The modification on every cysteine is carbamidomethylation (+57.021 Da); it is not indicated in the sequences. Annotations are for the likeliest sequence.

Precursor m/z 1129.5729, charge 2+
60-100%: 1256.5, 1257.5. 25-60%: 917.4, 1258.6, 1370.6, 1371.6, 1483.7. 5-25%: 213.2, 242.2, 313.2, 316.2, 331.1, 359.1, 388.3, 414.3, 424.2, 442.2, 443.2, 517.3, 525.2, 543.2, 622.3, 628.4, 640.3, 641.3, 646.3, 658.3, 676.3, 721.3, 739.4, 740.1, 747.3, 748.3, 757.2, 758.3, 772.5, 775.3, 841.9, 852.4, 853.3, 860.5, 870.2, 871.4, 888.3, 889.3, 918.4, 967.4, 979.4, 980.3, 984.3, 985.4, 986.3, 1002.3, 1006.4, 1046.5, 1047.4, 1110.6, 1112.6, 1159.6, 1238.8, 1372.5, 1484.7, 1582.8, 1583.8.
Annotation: y3 (388.3), y4 (517.3), y5 (646.3), y6 (747.3), y8 (917.4), y9 (1046.5), y10 (1159.6), y11 (1256.5), y12 (1370.6), y13 (1483.7), y14 (1582.8), b4 (359.1), b7 (676.3), b8 (775.3), b9 (888.3), b10 (1002.3), y2-H2O (242.2), y5-H2O (628.4), b5-H2O (442.2), b6-H2O (543.2), b7-H2O (658.3), b8-H2O (757.2), b9-H2O (870.2), b10-H2O (984.3), b10-NH3 (985.4), a4 (331.1), y6 iso1 (748.3), b8-H2O iso1 (758.3), b9-H2O iso1 (871.4), b9 iso1 (889.3), y8 iso1 (918.4), b10-NH3 iso1 (986.3), y9 iso1 (1047.4), y11 iso1 (1257.5), y12 iso1 (1371.6), y13 iso1 (1484.7)
Sequence: ETGATTDVLNPIEGLTEEQLK
Probability correct: 99%
PTMs: none
Molecular formula: C96H160N24O38
Backbone bonds with an ion: 12 of 20
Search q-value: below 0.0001
Protein: ABC transporter, substrate-binding protein (HMPREF0389_00054, D6GR50)
Organism: Filifactor alocis
Precursor neutral mass: 2257.131 Da
Order not shown by the fragments: E1-A4, T5-D7, G14-L15, Q19-K21

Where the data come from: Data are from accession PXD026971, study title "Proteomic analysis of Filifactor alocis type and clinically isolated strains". The sample derives from Filifactor alocis. Proteolytic enzyme: trypsin. Instrument = Orbitrap Fusion; fragmentation = HCD. Fragment m/z values are accurate only to about 0.5.